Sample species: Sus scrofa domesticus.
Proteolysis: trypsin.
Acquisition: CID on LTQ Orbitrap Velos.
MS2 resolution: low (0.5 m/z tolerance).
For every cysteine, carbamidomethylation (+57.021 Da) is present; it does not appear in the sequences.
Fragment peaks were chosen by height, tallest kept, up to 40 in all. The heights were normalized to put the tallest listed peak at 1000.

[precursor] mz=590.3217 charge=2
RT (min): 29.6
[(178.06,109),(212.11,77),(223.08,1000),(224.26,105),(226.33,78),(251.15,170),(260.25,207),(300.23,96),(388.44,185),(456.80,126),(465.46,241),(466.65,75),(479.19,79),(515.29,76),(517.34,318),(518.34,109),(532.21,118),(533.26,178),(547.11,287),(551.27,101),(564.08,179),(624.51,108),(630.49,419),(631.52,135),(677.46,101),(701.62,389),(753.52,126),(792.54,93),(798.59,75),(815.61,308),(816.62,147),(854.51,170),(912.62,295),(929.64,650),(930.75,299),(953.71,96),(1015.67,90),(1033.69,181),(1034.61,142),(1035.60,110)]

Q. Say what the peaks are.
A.
223.08 → a2
929.64 → y8
630.49 → y5
701.62 → y6
517.34 → y4
815.61 → y7
930.75 → y8 iso1
912.62 → y8-NH3
547.11 → y9 2+
465.46 → y8 2+
260.25 → y2
388.44 → y3
1033.69 → b9
533.26 → b5-NH3
251.15 → b2
816.62 → y7 iso1
1034.61 → b9 iso1
631.52 → y5 iso1
532.21 → b5-H2O
518.34 → y4 iso1
792.54 → b7
1015.67 → b9-H2O
479.19 → b4
798.59 → y7-NH3

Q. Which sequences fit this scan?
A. SYNNALEKLK
Posterior probability: 99%

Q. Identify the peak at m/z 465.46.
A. The ion y8 2+ accounts for m/z 465.46: the last 8 residues (NNALEKLK), charge 2+.

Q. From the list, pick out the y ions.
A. y2, y3, y4, y5, y6, y7, y8 and y9.